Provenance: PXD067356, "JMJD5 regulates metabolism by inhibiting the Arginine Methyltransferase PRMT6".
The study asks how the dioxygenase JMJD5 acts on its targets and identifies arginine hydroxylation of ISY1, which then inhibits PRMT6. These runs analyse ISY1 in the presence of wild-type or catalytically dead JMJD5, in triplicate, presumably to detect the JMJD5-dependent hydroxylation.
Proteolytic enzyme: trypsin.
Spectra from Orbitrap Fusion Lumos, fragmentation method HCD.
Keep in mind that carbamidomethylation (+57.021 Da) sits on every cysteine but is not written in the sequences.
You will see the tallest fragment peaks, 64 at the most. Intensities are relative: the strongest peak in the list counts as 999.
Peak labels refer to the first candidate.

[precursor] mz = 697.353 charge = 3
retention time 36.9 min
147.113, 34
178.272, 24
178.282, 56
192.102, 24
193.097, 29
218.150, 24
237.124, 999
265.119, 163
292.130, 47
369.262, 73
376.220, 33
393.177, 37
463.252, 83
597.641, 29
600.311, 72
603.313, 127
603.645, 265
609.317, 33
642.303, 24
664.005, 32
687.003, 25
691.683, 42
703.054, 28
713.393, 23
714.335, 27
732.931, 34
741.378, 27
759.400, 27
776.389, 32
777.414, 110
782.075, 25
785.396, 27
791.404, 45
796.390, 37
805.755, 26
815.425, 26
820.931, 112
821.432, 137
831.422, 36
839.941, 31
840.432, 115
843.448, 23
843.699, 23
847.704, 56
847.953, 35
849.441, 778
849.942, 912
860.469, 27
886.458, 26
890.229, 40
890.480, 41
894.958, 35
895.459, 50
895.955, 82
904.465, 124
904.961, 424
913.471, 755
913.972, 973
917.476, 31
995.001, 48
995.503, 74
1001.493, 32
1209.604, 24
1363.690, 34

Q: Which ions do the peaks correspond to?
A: [(147.113, "y1 +K"), (218.150, "y2 +A"), (376.220, "y4 +GT"), (463.252, "y5 +S"), (600.311, "y6 +H"), (713.393, "y7 +L"), (860.469, "y8 +F"), (917.476, "y9 +G"), (777.414, "y14^2+"), (820.931, "y15^2+ +S"), (849.441, "y16^2+ +G"), (913.471, "y17^2+ +Q"), (609.317, "y17^3+"), (995.001, "y18^2+ +Y"), (265.119, "b2 +TY"), (393.177, "b3 +Q"), (840.432, "y16-H2O^2+"), (904.465, "y17-H2O^2+"), (904.961, "y17-NH3^2+"), (237.124, "a2"), (691.683, "parent-NH3^3+"), (292.130, "int(YQ)"), (821.432, "y15^2+ isotope"), (849.942, "y16^2+ isotope"), (913.972, "y17^2+ isotope"), (995.503, "y18^2+ isotope")]

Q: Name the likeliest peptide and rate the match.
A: TYQGSYGFRLGFLHSGTAK, 0.99